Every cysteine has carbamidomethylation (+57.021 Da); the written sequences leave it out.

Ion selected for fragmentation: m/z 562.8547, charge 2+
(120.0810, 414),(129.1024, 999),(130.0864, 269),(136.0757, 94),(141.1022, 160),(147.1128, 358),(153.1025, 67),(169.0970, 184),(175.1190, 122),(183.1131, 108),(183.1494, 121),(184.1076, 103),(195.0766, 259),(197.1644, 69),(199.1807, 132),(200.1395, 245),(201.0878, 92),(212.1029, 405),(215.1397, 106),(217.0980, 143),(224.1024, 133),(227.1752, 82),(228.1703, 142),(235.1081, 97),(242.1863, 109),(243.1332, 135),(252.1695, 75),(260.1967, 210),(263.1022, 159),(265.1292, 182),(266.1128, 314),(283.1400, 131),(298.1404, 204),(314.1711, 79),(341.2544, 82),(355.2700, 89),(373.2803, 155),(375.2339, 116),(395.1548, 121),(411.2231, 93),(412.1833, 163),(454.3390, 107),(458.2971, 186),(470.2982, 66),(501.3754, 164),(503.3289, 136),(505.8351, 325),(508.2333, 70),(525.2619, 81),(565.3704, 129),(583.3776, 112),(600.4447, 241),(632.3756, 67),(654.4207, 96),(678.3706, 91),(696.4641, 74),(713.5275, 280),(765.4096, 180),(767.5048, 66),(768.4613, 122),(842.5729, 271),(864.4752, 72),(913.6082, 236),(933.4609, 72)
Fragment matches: y_1-18 at 129.1024 | b_2 at 212.1029 | y_1 at 147.1128 | y_9(2+) at 505.8351 | b_3-17 at 266.1128 | y_6 at 713.5275 | y_7 at 842.5729 | y_1-17 at 130.0864 | b_2-17 at 195.0766 | y_5 at 600.4447 | y_8 at 913.6082 | y_2 at 260.1967 | internal-PAE at 298.1404 | internal-PA at 169.0970 | b_3-18 at 265.1292 | y_4 at 501.3754 | b_4 at 412.1833 | internal-PA-28 at 141.1022 | y_3 at 373.2803 | internal-VK at 228.1703 | internal-EI at 243.1332 | internal-IL-28 at 199.1807 | b_3 at 283.1400 | b_4-17 at 395.1548 | y_2-18 at 242.1863 | internal-IVKI at 454.3390 | internal-EI-28 at 215.1397 | a_2 at 184.1076 | internal-PAEI at 411.2231 | internal-AE at 201.0878 | y_3-18 at 355.2700 | internal-IL at 227.1752 | internal-IVK at 341.2544 | b_5 at 525.2619 | internal-AEI at 314.1711 | internal-EIVK at 470.2982
Proposed peptides:
1) NPAEIVKILK | near certain, 99%
Modified residues: none | Intensity explained: 67% | Cleavages seen: 9 of 9 | Species: Homo sapiens

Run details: The sample material stems from Homo sapiens. Digestion of the proteins employed trypsin. Fragmented by HCD.